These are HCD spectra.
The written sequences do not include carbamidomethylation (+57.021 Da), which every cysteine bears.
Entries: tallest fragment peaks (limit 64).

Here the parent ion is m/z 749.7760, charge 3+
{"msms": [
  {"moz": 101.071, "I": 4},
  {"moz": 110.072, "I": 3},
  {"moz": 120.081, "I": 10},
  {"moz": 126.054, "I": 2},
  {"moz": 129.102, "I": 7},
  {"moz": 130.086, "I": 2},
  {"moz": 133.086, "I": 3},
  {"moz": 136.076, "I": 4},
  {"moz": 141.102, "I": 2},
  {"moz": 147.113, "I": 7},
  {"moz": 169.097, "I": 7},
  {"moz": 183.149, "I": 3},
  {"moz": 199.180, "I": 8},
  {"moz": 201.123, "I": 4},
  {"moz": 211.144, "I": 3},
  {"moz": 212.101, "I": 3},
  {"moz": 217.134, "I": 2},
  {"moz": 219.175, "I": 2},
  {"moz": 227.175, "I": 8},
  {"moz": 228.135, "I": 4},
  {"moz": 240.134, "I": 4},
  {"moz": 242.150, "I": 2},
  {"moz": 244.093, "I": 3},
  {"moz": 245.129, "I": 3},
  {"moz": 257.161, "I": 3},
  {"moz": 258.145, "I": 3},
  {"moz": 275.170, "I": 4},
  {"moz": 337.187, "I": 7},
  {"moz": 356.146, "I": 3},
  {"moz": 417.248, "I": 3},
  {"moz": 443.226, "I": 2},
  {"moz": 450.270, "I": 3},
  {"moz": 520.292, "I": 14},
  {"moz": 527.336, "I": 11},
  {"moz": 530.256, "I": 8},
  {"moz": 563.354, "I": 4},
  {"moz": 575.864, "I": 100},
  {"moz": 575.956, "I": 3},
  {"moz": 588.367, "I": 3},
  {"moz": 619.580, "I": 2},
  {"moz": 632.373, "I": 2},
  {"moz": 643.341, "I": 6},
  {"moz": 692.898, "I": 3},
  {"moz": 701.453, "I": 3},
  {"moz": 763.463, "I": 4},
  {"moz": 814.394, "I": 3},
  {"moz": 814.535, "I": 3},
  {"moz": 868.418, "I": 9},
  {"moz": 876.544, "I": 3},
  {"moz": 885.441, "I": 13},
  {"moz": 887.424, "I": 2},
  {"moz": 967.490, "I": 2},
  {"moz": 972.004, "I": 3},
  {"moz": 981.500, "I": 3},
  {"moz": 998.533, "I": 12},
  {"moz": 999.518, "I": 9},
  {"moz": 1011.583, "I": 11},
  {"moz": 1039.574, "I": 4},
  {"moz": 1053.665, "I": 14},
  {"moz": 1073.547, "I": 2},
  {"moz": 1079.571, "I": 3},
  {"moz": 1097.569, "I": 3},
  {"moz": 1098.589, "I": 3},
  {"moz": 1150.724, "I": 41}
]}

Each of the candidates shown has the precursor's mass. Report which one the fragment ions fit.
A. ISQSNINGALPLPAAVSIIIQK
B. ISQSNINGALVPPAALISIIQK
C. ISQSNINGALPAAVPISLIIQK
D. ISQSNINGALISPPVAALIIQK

ISQSNINGALVPPAALISIIQK, choice B. Per candidate, the matched b and y ions number 9 for A, 14 for B, 10 for C and 8 for D.

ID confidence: confident, 99%
Assigned peaks:
imm Q	101.071
y1-H2O+	129.102
y1-NH3+	130.086
PA-CO internal	141.102
y1+	147.113
PA internal	169.097
LI-CO internal	199.180
b2+	201.123
LI internal	227.175
NI internal	228.135
PAA internal	240.134
IQ internal	242.150
y2-H2O+	257.161
y2-NH3+	258.145
y2+	275.170
PPAA internal	337.187
QSNI internal	443.226
PPAAL internal	450.270
y10++	527.336
b5+	530.256
PPAALI internal	563.354
y11++	575.864
y5+	588.367
b6+	643.341
y6+	701.453
y7+	814.535
b9-NH3+	868.418
b9+	885.441
b10-NH3+	981.500
b10+	998.533
y10+	1053.665
y11+	1150.724